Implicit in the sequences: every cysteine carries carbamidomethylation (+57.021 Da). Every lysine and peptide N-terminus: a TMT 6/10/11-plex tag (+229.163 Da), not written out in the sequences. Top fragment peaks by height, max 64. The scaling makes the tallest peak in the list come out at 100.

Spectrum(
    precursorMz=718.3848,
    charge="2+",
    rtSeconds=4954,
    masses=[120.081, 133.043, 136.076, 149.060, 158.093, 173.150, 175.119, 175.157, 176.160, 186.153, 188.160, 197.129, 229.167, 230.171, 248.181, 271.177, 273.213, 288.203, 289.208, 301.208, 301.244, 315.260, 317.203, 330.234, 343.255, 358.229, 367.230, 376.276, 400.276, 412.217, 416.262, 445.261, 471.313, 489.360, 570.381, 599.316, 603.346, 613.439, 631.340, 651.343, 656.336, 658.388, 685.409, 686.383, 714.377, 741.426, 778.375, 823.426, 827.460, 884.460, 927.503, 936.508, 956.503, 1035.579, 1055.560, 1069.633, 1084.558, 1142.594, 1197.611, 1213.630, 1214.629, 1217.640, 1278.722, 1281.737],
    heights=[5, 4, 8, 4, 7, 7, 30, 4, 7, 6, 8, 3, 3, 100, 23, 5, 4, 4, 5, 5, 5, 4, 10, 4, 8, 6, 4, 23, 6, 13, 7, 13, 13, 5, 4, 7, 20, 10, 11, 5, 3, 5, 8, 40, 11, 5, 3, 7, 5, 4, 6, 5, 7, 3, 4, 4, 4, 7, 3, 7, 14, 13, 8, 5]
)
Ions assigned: 158.093 is y1-NH3, 175.119 is y1, 230.171 is whole tag, 271.177 is y2-NH3, 288.203 is y2, 289.208 is a1, 317.203 is b1, 416.262 is y3, 445.261 is b2, 603.346 is a3, 631.340 is b3, 658.388 is y5, 686.383 is prec-CH4SO^2, 714.377 is b4-CH4SO, 741.426 is y6-CH4SO, 778.375 is b4, 827.460 is b5-CH4SO, 927.503 is y7-CH4SO, 956.503 is b6-CH4SO, 1055.560 is y8-CH4SO, 1084.558 is b7-CH4SO
Assignment: SQWM(+15.99)LEQLR (0.99)
Mods: oxidation on M4
Formula: C60[13C]4H103N16[15N]O18S
Calculated monoisotopic mass: 1434.7492 Da
Backbone bonds with an ion: 7 of 8
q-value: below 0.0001
Source protein: Syntaxin-binding protein 6 (Stxbp6, Q8R3T5)
Protein positions: 78-86
Order taken from the database: L5-E6

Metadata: The origin of the sample is Mus musculus. Experimental condition: material: spinal cord, Triton X-100 insoluble fraction; extract: 0.5% Triton X-100 insoluble fraction. Proteins were digested with trypsin. Acquisition instrument: Orbitrap Fusion Lumos.